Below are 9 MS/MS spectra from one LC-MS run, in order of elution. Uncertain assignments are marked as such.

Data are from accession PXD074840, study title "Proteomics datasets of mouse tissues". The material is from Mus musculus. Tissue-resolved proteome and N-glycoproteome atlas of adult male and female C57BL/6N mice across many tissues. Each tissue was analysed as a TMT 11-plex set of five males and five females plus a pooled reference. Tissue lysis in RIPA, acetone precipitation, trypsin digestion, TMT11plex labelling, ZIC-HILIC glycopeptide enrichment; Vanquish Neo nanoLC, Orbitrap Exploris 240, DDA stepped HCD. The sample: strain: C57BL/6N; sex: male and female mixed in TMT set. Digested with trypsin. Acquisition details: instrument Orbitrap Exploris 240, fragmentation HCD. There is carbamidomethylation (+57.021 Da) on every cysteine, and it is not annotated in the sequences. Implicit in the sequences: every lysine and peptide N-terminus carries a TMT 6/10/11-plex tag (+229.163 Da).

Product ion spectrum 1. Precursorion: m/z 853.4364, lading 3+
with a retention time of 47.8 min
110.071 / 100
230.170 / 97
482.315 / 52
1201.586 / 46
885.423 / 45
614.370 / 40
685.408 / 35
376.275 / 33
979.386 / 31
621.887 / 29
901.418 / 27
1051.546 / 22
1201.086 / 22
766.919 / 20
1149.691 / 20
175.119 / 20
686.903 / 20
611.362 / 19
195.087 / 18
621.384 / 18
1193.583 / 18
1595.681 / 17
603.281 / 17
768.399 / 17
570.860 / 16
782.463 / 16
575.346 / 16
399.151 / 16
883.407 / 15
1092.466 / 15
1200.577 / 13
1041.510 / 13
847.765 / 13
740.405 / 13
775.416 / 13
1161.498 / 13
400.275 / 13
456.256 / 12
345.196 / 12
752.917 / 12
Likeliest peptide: DEECSELSMVADKTEK, 0.90
Molecular formula: C98[13C]12H183N22[15N]3O39S2
Monoisotopic mass: 2557.2860 Da
Neutral mass: 2557.287 Da
Matched peaks:
110.071 / 100 [?]
230.170 / 97 [intact tag]
482.315 / 52 [y4++]
1201.586 / 46 [?]
885.423 / 45 [?]
614.370 / 40 [?]
685.408 / 35 [?]
376.275 / 33 [y1+]
979.386 / 31 [b6+]
621.887 / 29 [?]
901.418 / 27 [?]
1051.546 / 22 [?]
1201.086 / 22 [?]
766.919 / 20 [?]
1149.691 / 20 [y6+]
175.119 / 20 [?]
686.903 / 20 [?]
611.362 / 19 [?]
195.087 / 18 [?]
621.384 / 18 [?]
1193.583 / 18 [?]
1595.681 / 17 [b12+]
603.281 / 17 [b3+]
768.399 / 17 [?]
570.860 / 16 [?]
782.463 / 16 [?]
575.346 / 16 [y6++]
399.151 / 16 [?]
883.407 / 15 [?]
1092.466 / 15 [b7+]
1200.577 / 13 [?]
1041.510 / 13 [?]
847.765 / 13 [precursor-NH3+++]
740.405 / 13 [?]
775.416 / 13 [?]
1161.498 / 13 [b8-H2O+]
400.275 / 13 [?]
456.256 / 12 [?]
345.196 / 12 [b1+]
752.917 / 12 [?]

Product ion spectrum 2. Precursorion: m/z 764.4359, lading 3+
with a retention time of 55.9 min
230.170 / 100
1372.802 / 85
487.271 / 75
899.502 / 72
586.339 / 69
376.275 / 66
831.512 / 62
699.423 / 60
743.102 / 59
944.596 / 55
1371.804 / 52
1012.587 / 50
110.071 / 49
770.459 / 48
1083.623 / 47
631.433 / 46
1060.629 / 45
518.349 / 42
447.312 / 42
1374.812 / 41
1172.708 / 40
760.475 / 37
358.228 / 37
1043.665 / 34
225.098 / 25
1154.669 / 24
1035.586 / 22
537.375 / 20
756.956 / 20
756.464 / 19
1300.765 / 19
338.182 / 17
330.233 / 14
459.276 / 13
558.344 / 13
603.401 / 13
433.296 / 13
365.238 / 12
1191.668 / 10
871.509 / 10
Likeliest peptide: YFSM[Oxidation]TEVDKLGIGK, 0.90
Molecular formula: C96[13C]12H174N19[15N]3O29S
Monoisotopic mass: 2290.2851 Da
Source protein: Arginase-1 (Arg1, Q61176)
Neutral mass: 2290.286 Da
Matched peaks:
230.170 / 100 [intact tag]
1372.802 / 85 [?]
487.271 / 75 [?]
899.502 / 72 [?]
586.339 / 69 [?]
376.275 / 66 [y1+]
831.512 / 62 [?]
699.423 / 60 [?]
743.102 / 59 [precursor-CH4SO+++]
944.596 / 55 [?]
1371.804 / 52 [?]
1012.587 / 50 [?]
110.071 / 49 [?]
770.459 / 48 [?]
1083.623 / 47 [?]
631.433 / 46 [?]
1060.629 / 45 [?]
518.349 / 42 [?]
447.312 / 42 [?]
1374.812 / 41 [?]
1172.708 / 40 [?]
760.475 / 37 [?]
358.228 / 37 [?]
1043.665 / 34 [?]
225.098 / 25 [?]
1154.669 / 24 [?]
1035.586 / 22 [?]
537.375 / 20 [y6++]
756.956 / 20 [?]
756.464 / 19 [?]
1300.765 / 19 [?]
338.182 / 17 [?]
330.233 / 14 [?]
459.276 / 13 [?]
558.344 / 13 [?]
603.401 / 13 [y4+]
433.296 / 13 [y2+]
365.238 / 12 [a1+]
1191.668 / 10 [?]
871.509 / 10 [?]

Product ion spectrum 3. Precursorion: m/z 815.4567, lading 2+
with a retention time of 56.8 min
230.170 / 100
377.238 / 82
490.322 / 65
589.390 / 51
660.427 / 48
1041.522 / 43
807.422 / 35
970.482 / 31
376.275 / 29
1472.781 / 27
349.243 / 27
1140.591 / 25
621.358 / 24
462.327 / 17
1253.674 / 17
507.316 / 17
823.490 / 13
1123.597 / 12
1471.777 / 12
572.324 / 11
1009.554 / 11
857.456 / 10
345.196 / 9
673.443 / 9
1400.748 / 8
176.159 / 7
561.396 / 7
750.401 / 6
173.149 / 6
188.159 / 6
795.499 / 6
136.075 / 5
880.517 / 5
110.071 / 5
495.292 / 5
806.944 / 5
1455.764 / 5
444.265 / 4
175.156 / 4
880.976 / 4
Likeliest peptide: FIVAYGENMK, 0.99
Molecular formula: C70[13C]8H122N14[15N]2O19S
Monoisotopic mass: 1628.9002 Da
Source protein: Thiol S-methyltransferase TMT1B (Tmt1b, Q9DD20)
Neutral mass: 1628.899 Da
Matched peaks:
230.170 / 100 [intact tag]
377.238 / 82 [b1+]
490.322 / 65 [b2+]
589.390 / 51 [b3+]
660.427 / 48 [b4+]
1041.522 / 43 [y7+]
807.422 / 35 [y5+]
970.482 / 31 [y6+]
376.275 / 29 [y1+]
1472.781 / 27 [?]
349.243 / 27 [a1+]
1140.591 / 25 [y8+]
621.358 / 24 [y3+]
462.327 / 17 [a2+]
1253.674 / 17 [y9+]
507.316 / 17 [y2+]
823.490 / 13 [b5+]
1123.597 / 12 [b8+]
1471.777 / 12 [?]
572.324 / 11 [?]
1009.554 / 11 [b7+]
857.456 / 10 [?]
345.196 / 9 [?]
673.443 / 9 [?]
1400.748 / 8 [?]
176.159 / 7 [?]
561.396 / 7 [a3+]
750.401 / 6 [y4+]
173.149 / 6 [?]
188.159 / 6 [?]
795.499 / 6 [a5+]
136.075 / 5 [imm. Y]
880.517 / 5 [b6+]
110.071 / 5 [?]
495.292 / 5 [?]
806.944 / 5 [precursor-NH3++]
1455.764 / 5 [?]
444.265 / 4 [?]
175.156 / 4 [?]
880.976 / 4 [?]

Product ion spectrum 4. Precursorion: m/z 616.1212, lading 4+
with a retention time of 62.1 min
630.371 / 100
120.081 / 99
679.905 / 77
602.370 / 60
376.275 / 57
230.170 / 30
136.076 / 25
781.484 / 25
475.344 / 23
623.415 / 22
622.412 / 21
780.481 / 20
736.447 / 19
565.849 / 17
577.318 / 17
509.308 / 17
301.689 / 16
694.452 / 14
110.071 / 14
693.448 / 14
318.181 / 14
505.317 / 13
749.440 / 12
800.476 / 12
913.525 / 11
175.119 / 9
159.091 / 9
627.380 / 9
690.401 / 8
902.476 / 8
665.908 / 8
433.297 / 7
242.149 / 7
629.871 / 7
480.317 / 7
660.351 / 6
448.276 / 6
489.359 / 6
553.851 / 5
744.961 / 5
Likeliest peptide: KSQASGIEVIQLFPEK, 0.99
Molecular formula: C104[13C]12H192N23[15N]3O31
Monoisotopic mass: 2460.4560 Da
Source protein: Apoptosis-inducing factor 1, mitochondrial (Aifm1, Q9Z0X1)
Neutral mass: 2460.456 Da
Matched peaks:
630.371 / 100 [b8++]
120.081 / 99 [imm. F]
679.905 / 77 [b9++]
602.370 / 60 [y3+]
376.275 / 57 [y1+]
230.170 / 30 [intact tag]
136.076 / 25 [?]
781.484 / 25 [?]
475.344 / 23 [?]
623.415 / 22 [?]
622.412 / 21 [?]
780.481 / 20 [?]
736.447 / 19 [b10++]
565.849 / 17 [b7++]
577.318 / 17 [?]
509.308 / 17 [b6++]
301.689 / 16 [y3++]
694.452 / 14 [?]
110.071 / 14 [?]
693.448 / 14 [?]
318.181 / 14 [?]
505.317 / 13 [y2+]
749.440 / 12 [y4+]
800.476 / 12 [b11++]
913.525 / 11 [?]
175.119 / 9 [?]
159.091 / 9 [?]
627.380 / 9 [?]
690.401 / 8 [?]
902.476 / 8 [?]
665.908 / 8 [?]
433.297 / 7 [?]
242.149 / 7 [internal IQ]
629.871 / 7 [?]
480.317 / 7 [?]
660.351 / 6 [?]
448.276 / 6 [?]
489.359 / 6 [?]
553.851 / 5 [?]
744.961 / 5 [?]

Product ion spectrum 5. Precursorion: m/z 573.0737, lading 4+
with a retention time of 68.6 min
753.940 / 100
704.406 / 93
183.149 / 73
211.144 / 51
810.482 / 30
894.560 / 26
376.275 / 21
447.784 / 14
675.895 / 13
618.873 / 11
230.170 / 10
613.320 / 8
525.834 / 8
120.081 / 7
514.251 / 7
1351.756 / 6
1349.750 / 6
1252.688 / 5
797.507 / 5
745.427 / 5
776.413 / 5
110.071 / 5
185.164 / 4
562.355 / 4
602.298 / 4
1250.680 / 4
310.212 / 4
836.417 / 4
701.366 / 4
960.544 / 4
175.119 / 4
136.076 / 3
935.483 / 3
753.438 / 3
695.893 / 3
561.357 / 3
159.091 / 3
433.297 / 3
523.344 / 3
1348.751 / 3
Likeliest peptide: NEEVLAVLGHELGHWK, 0.90
Molecular formula: C99[13C]8H167N25[15N]2O28
Monoisotopic mass: 2288.2683 Da
Source protein: CAAX prenyl protease 1 homolog (Zmpste24, Q80W54)
Neutral mass: 2288.266 Da
Matched peaks:
753.940 / 100 [?]
704.406 / 93 [?]
183.149 / 73 [?]
211.144 / 51 [?]
810.482 / 30 [?]
894.560 / 26 [?]
376.275 / 21 [y1+]
447.784 / 14 [?]
675.895 / 13 [?]
618.873 / 11 [?]
230.170 / 10 [intact tag]
613.320 / 8 [?]
525.834 / 8 [?]
120.081 / 7 [?]
514.251 / 7 [?]
1351.756 / 6 [?]
1349.750 / 6 [?]
1252.688 / 5 [?]
797.507 / 5 [?]
745.427 / 5 [?]
776.413 / 5 [?]
110.071 / 5 [imm. H]
185.164 / 4 [?]
562.355 / 4 [y2+]
602.298 / 4 [b3+]
1250.680 / 4 [?]
310.212 / 4 [?]
836.417 / 4 [?]
701.366 / 4 [b4+]
960.544 / 4 [?]
175.119 / 4 [?]
136.076 / 3 [?]
935.483 / 3 [?]
753.438 / 3 [?]
695.893 / 3 [?]
561.357 / 3 [?]
159.091 / 3 [imm. W]
433.297 / 3 [?]
523.344 / 3 [?]
1348.751 / 3 [?]

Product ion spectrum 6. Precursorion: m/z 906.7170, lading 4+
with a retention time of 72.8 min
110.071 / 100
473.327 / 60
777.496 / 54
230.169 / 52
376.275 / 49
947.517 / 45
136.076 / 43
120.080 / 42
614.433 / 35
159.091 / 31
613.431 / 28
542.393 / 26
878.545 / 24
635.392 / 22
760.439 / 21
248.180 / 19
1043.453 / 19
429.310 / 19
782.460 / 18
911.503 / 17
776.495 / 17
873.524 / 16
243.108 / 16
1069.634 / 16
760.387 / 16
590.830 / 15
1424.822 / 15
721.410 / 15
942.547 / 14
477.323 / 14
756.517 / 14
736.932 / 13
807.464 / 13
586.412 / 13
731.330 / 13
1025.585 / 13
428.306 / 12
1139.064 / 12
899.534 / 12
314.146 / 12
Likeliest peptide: IATTSGLYGTNLMEHTEIDHWLEFSATK, 0.90
Molecular formula: C157[13C]8H253N37[15N]2O50S
Monoisotopic mass: 3622.8383 Da
Source protein: Bifunctional glutamate/proline--tRNA ligase (Eprs1, Q8CGC7)
Neutral mass: 3622.839 Da
Matched peaks:
110.071 / 100 [imm. H]
473.327 / 60 [?]
777.496 / 54 [?]
230.169 / 52 [intact tag]
376.275 / 49 [y1+]
947.517 / 45 [?]
136.076 / 43 [imm. Y]
120.080 / 42 [imm. F]
614.433 / 35 [?]
159.091 / 31 [imm. W]
613.431 / 28 [?]
542.393 / 26 [?]
878.545 / 24 [?]
635.392 / 22 [y4+]
760.439 / 21 [b6+]
248.180 / 19 [?]
1043.453 / 19 [?]
429.310 / 19 [?]
782.460 / 18 [y5+]
911.503 / 17 [y6+]
776.495 / 17 [?]
873.524 / 16 [b7+]
243.108 / 16 [?]
1069.634 / 16 [?]
760.387 / 16 [?]
590.830 / 15 [?]
1424.822 / 15 [?]
721.410 / 15 [?]
942.547 / 14 [?]
477.323 / 14 [y2+]
756.517 / 14 [?]
736.932 / 13 [?]
807.464 / 13 [?]
586.412 / 13 [?]
731.330 / 13 [?]
1025.585 / 13 [?]
428.306 / 12 [?]
1139.064 / 12 [b19++]
899.534 / 12 [?]
314.146 / 12 [?]

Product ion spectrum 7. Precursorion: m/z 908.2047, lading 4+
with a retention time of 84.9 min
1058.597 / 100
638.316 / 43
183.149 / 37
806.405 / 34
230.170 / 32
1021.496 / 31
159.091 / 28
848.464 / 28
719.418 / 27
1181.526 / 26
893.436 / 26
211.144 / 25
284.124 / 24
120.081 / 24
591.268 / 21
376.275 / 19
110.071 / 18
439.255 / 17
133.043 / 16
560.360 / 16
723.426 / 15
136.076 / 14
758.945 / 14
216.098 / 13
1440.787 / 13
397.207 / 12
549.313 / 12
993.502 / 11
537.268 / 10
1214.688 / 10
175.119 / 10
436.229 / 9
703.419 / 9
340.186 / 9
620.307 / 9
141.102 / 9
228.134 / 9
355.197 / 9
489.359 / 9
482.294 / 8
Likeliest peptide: FCTPASQCPIIDPAWESPEGVPIEGIIFGGR, 0.90
Molecular formula: C161[13C]4H250N39[15N]O48S2
Monoisotopic mass: 3628.7897 Da
Source protein: Phosphoenolpyruvate carboxykinase, cytosolic [GTP] (Pck1, Q9Z2V4)
Neutral mass: 3628.790 Da
Matched peaks:
1058.597 / 100 [y10+]
638.316 / 43 [b3+]
183.149 / 37 [internal PI-CO]
806.405 / 34 [b5+]
230.170 / 32 [intact tag]
1021.496 / 31 [b7+]
159.091 / 28 [imm. W]
848.464 / 28 [y8+]
719.418 / 27 [y7+]
1181.526 / 26 [b8+]
893.436 / 26 [b6+]
211.144 / 25 [internal PI]
284.124 / 24 [internal DPA]
120.081 / 24 [imm. F]
591.268 / 21 [?]
376.275 / 19 [?]
110.071 / 18 [?]
439.255 / 17 [internal PIID]
133.043 / 16 [imm. C(cam)]
560.360 / 16 [?]
723.426 / 15 [?]
136.076 / 14 [?]
758.945 / 14 [?]
216.098 / 13 [internal SQ]
1440.787 / 13 [y14+]
397.207 / 12 [internal IDPA]
549.313 / 12 [y5+]
993.502 / 11 [a7+]
537.268 / 10 [b2+]
1214.688 / 10 [y12+]
175.119 / 10 [y1+]
436.229 / 9 [y4+]
703.419 / 9 [?]
340.186 / 9 [internal PIE]
620.307 / 9 [b3-H2O+]
141.102 / 9 [?]
228.134 / 9 [?]
355.197 / 9 [?]
489.359 / 9 [?]
482.294 / 8 [?]

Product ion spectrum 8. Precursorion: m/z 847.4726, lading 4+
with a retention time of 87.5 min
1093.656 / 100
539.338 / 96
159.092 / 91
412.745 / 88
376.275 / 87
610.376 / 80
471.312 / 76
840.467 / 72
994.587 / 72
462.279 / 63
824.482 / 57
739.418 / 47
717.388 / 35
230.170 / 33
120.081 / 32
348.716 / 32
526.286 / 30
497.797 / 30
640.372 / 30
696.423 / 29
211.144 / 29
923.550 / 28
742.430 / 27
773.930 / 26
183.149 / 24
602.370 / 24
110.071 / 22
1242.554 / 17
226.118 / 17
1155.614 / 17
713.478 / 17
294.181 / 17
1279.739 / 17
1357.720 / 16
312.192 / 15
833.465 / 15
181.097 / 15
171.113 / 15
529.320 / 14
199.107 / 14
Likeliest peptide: IQPQQVAVWPTLVDINSLDSLTEAYK, 0.99
Molecular formula: C149[13C]8H250N34[15N]2O46
Monoisotopic mass: 3385.8539 Da
Neutral mass: 3385.861 Da
Matched peaks:
1093.656 / 100 [b8+]
539.338 / 96 [y2+]
159.092 / 91 [imm. W]
412.745 / 88 [?]
376.275 / 87 [y1+]
610.376 / 80 [y3+]
471.312 / 76 [b2+]
840.467 / 72 [y5+]
994.587 / 72 [b7+]
462.279 / 63 [?]
824.482 / 57 [b5+]
739.418 / 47 [y4+]
717.388 / 35 [?]
230.170 / 33 [intact tag]
120.081 / 32 [?]
348.716 / 32 [?]
526.286 / 30 [internal PTLVD]
497.797 / 30 [?]
640.372 / 30 [?]
696.423 / 29 [b4+]
211.144 / 29 [?]
923.550 / 28 [b6+]
742.430 / 27 [?]
773.930 / 26 [?]
183.149 / 24 [?]
602.370 / 24 [?]
110.071 / 22 [?]
1242.554 / 17 [?]
226.118 / 17 [internal QP]
1155.614 / 17 [y8+]
713.478 / 17 [?]
294.181 / 17 [internal PTL-H2O]
1279.739 / 17 [b9+]
1357.720 / 16 [?]
312.192 / 15 [internal PTL]
833.465 / 15 [?]
181.097 / 15 [internal PT-H2O]
171.113 / 15 [internal VA]
529.320 / 14 [?]
199.107 / 14 [internal PT]

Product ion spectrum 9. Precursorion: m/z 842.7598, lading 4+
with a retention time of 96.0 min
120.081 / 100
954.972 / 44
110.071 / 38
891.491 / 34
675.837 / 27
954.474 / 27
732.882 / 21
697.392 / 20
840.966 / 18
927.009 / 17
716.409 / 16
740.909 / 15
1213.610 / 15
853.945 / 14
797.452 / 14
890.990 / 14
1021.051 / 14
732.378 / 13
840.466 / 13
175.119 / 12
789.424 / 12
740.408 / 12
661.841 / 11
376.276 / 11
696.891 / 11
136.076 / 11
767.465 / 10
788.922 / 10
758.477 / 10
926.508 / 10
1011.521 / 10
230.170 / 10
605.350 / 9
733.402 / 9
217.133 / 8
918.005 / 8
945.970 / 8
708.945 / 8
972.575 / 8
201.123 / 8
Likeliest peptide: VLLSVACVLAQEQLVVGVADKDLLK, 0.60
Neutral mass: 3367.010 Da
Matched peaks:
120.081 / 100 [?]
954.972 / 44 [?]
110.071 / 38 [?]
891.491 / 34 [?]
675.837 / 27 [?]
954.474 / 27 [?]
732.882 / 21 [?]
697.392 / 20 [?]
840.966 / 18 [?]
927.009 / 17 [?]
716.409 / 16 [?]
740.909 / 15 [?]
1213.610 / 15 [?]
853.945 / 14 [?]
797.452 / 14 [?]
890.990 / 14 [?]
1021.051 / 14 [?]
732.378 / 13 [?]
840.466 / 13 [?]
175.119 / 12 [?]
789.424 / 12 [?]
740.408 / 12 [?]
661.841 / 11 [?]
376.276 / 11 [y1+]
696.891 / 11 [?]
136.076 / 11 [?]
767.465 / 10 [?]
788.922 / 10 [?]
758.477 / 10 [y10++]
926.508 / 10 [?]
1011.521 / 10 [?]
230.170 / 10 [intact tag]
605.350 / 9 [?]
733.402 / 9 [?]
217.133 / 8 [?]
918.005 / 8 [?]
945.970 / 8 [?]
708.945 / 8 [y9++]
972.575 / 8 [b7+]
201.123 / 8 [?]